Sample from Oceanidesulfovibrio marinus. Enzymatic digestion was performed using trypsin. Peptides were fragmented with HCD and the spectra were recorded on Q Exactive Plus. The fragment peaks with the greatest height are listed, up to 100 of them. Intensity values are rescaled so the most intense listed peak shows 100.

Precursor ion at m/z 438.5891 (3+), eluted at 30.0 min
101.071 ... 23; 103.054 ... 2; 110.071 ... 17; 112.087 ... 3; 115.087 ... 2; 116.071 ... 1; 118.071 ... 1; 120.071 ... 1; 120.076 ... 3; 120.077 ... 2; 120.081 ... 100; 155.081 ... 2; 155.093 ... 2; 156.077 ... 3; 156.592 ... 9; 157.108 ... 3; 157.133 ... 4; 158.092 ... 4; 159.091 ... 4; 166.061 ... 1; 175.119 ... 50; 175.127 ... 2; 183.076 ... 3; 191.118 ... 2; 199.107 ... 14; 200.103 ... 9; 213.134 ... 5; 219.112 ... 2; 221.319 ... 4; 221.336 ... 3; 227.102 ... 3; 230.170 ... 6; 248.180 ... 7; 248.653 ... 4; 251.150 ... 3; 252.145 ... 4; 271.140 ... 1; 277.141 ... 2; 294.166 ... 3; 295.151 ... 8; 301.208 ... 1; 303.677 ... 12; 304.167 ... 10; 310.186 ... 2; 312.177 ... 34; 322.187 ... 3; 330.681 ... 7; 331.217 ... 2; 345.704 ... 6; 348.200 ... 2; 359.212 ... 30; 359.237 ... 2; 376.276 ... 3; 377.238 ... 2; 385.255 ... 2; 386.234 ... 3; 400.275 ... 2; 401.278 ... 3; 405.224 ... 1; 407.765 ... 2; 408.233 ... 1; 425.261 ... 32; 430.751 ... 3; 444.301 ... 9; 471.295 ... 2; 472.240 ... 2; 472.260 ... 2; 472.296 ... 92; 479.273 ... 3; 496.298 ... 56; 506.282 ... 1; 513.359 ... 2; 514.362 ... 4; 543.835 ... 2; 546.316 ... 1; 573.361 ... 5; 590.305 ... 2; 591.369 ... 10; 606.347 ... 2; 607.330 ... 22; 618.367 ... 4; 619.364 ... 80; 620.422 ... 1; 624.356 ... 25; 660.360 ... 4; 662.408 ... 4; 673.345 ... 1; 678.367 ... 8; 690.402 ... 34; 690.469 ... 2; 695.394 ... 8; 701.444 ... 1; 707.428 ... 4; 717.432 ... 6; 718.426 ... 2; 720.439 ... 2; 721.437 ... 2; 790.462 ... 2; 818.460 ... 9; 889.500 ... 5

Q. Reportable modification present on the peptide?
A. Yes. Mods: a TMT 6/10/11-plex tag on the N-terminus.

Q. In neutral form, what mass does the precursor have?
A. 1312.745 Da = 3 × (m/z − 1.00728).

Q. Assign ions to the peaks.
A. 101.071 (imm. Q), 110.071 (imm. H), 112.087 (imm. R-NH3), 120.081 (imm. F), 156.592 (y2(2+)), 157.108 (y1-H2O), 158.092 (y1-NH3), 175.119 (y1), 191.118 (int. FA-CO), 200.103 (int. AQ), 213.134 (y3(2+)), 219.112 (int. FA), 230.170 (cleaved tag), 248.653 (y4(2+)), 251.150 (int. IH), 271.140 (int. AQA), 294.166 (y2-H2O), 295.151 (y2-NH3), 304.167 (y5-NH3(2+)), 312.177 (y2), 322.187 (int. AIH), 331.217 (a1), 348.200 (y6(2+)), 359.212 (b1), 408.233 (y3-NH3), 425.261 (y3), 444.301 (a2), 472.296 (b2), 479.273 (y4-NH3), 496.298 (y4), 591.369 (a3), 607.330 (y5-NH3), 619.364 (b3), 624.356 (y5), 662.408 (a4), 678.367 (y6-NH3), 690.402 (b4), 695.394 (y6), 790.462 (a5), 818.460 (b5), 889.500 (b6)

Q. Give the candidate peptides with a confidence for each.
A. [TMT6plex]-ELFAQAIHR
Confidence: firm, 99%
Other candidates: none found